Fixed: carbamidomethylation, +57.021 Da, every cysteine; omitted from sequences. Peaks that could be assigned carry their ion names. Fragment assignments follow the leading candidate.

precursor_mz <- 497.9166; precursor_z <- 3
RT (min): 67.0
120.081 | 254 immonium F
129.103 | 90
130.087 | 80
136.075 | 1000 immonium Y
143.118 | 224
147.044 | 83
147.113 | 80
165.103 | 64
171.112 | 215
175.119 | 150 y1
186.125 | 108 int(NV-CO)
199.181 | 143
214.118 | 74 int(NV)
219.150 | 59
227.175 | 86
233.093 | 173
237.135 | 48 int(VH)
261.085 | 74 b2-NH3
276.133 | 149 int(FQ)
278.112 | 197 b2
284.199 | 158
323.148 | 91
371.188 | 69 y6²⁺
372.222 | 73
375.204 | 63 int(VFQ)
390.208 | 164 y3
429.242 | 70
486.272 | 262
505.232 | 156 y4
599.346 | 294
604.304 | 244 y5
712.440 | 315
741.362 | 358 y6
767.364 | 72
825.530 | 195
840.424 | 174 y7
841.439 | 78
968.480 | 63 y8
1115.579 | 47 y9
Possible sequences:
- YNVFQVHVDSQR	99%
Modifications: none
Formula: C66H98N20O20
Error: +0.9 ppm
Cleavages seen: 9 of 11
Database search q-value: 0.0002
Observed mass: 1490.728 Da
Residues the ladder does not order: Y1-N2, S10-Q11

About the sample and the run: In terms of species, the sample is from Rattus norvegicus. Conditions of this sample: material: neonatal cardiomyocyte and sympathetic neuron co-culture cells; treatment: co-culture with sympathetic stellate neurons. The sample was digested using trypsin. Spectrometer: Q Exactive.